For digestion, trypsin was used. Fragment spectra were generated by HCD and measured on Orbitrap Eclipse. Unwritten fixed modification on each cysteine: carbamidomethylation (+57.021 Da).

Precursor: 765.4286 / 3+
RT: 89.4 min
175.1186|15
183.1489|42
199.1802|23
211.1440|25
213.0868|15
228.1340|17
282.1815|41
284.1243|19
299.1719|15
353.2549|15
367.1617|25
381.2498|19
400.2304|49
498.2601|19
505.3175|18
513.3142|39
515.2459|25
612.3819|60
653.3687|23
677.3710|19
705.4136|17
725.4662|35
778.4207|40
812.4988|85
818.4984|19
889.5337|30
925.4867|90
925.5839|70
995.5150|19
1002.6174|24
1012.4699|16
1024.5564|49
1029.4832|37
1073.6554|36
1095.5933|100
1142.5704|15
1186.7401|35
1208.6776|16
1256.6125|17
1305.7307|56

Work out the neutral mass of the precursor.
M = (m/z − 1.00728) × 3 = 2293.264 Da.

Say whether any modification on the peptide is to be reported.
The answer is no.

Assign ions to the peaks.
- y1, 175.1186
- y3, 400.2304
- y4, 513.3142
- y5, 612.3819
- y6, 725.4662
- y7, 812.4988
- y8, 925.5839
- b10, 1029.4832
- b11, 1142.5704
- b12, 1256.6125
- internal AIN, 299.1719

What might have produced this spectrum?
1) QPDTQSTSLAINILSIVLPQR 0.99

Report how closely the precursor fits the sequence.
A theoretical m/z of 765.4287 puts the error at -0.1 ppm.

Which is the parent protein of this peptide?
26S proteasome non-ATPase regulatory subunit 5 (CG12096, Q9VYG1), residues 147 to 167.

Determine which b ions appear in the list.
b10, b11 and b12.

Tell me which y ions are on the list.
y1, y3, y4, y5, y6, y7 and y8.